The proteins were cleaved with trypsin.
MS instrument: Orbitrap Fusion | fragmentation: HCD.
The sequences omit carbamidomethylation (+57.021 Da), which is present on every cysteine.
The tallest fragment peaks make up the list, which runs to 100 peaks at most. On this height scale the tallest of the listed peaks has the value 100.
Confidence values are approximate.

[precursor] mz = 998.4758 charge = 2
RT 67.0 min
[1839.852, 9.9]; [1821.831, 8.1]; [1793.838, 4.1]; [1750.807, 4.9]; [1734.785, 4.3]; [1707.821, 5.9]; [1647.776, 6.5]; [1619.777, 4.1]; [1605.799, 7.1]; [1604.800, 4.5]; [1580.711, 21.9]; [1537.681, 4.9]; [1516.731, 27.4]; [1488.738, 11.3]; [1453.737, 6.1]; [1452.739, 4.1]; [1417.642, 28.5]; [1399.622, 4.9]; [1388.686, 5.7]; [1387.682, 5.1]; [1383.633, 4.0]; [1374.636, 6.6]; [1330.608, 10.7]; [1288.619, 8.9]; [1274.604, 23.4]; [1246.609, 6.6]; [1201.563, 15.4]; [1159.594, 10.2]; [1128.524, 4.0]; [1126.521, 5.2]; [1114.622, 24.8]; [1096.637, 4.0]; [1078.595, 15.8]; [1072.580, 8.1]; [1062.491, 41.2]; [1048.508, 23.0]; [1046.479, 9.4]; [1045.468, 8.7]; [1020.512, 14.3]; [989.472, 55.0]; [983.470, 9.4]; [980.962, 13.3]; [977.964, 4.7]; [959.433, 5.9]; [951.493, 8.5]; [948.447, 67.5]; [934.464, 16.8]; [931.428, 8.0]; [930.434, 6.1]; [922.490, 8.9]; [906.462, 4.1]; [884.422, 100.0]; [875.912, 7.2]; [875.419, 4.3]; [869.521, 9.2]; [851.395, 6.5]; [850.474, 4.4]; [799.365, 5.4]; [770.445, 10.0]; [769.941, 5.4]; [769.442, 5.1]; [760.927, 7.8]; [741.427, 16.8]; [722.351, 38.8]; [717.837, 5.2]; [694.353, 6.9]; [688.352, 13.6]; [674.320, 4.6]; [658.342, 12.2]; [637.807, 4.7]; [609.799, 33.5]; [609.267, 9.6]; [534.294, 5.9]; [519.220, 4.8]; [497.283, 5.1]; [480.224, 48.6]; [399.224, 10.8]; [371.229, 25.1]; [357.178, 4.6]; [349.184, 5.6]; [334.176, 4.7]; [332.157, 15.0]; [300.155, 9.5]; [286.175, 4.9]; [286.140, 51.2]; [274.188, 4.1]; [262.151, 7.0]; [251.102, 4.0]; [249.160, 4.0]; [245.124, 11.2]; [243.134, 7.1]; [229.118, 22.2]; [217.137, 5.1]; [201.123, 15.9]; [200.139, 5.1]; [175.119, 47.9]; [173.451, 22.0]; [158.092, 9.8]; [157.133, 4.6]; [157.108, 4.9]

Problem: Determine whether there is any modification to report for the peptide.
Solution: None to report.

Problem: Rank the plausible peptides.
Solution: VEGLYSERNPELEMSSR
Confidence: 0.99
Also possible: none

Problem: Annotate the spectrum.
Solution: 175.119 [y1] | 262.151 [y2] | 349.184 [y3] | 480.224 [y4] | 609.267 [y5] | 722.351 [y6] | 851.395 [y7] | 948.447 [y8] | 1062.491 [y9] | 609.799 [y10^2] | 674.320 [y11^2] | 717.837 [y12^2] | 799.365 [y13^2] | 884.422 [y15^2] | 229.118 [b2] | 286.140 [b3] | 399.224 [b4] | 934.464 [b8] | 1048.508 [b9] | 1274.604 [b11] | 637.807 [b11^2] | 1387.682 [b12] | 694.353 [b12^2] | 1516.731 [b13] | 1647.776 [b14] | 1821.831 [b16] | 157.108 [y1-H2O] | 158.092 [y1-NH3] | 245.124 [y2-NH3] | 332.157 [y3-NH3] | 930.434 [y8-H2O] | 931.428 [y8-NH3] | 1045.468 [y9-NH3] | 1201.563 [y10-NH3] | 1330.608 [y11-NH3] | 1417.642 [y12-NH3] | 1580.711 [y13-NH3] | 1750.807 [y15-NH3] | 875.419 [y15-H2O^2] | 875.912 [y15-NH3^2] | 1128.524 [b10-NH3] | 201.123 [a2] | 371.229 [a4] | 1020.512 [a9] | 1246.609 [a11] | 1488.738 [a13] | 1619.777 [a14] | 1793.838 [a16] | 989.472 [precursor-H2O^2] | 243.134 [EL internal] | 251.102 [YS internal] | 300.155 [EGL internal] | 334.176 [GLY internal] | 1046.479 [y9-NH3 13C] | 1388.686 [b12 13C]

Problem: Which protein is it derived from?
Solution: Fructose-1,6-bisphosphatase class 3 (fbp, Q8RFB5), residues 309 to 325.

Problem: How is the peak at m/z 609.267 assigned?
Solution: What appears at m/z 609.267 is y5, namely the last 5 residues (EMSSR), charge 1+.

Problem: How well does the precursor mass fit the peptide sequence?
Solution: A theoretical m/z of 998.4757 puts the error at +0.1 ppm.

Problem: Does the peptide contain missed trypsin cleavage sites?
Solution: 1, located after R8.